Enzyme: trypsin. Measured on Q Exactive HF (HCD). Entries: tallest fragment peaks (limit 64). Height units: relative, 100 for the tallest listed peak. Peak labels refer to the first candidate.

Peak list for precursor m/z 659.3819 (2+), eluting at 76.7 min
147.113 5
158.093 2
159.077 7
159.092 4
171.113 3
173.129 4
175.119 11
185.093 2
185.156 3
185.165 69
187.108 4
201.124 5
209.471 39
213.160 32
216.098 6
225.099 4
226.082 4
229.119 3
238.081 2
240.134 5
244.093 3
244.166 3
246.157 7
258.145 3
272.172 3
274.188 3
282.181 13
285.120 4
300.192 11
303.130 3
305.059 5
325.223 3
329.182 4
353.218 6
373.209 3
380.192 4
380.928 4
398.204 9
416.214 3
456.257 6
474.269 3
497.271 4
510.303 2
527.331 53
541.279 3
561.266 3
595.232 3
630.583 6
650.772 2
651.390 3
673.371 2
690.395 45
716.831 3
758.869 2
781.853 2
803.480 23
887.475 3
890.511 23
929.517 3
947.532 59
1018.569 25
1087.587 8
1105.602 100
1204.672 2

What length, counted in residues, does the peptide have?
13 residues.

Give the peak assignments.
158.093 y1-NH3, 159.077 internal SA, 173.129 internal SL-CO, 175.119 y1, 185.165 a2, 187.108 internal VS, 201.124 internal SL, 213.160 b2, 216.098 internal SAG, 240.134 internal VSA-H2O, 246.157 y2, 258.145 internal VSA, 282.181 b3-H2O, 300.192 b3, 303.130 internal SAGS, 329.182 internal AGSL, 353.218 b4-H2O, 474.269 y9++, 497.271 b6-H2O, 510.303 y5-NH3, 527.331 y5, 673.371 y6-NH3, 690.395 y6, 803.480 y7, 890.511 y8, 929.517 y9-H2O, 947.532 y9, 1018.569 y10, 1087.587 y11-H2O, 1105.602 y11, 1204.672 y12

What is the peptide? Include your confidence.
LVSAGSLYPAIAR [confident]

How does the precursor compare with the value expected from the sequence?
With a calculated m/z of 659.3799, the error comes to +3.0 ppm.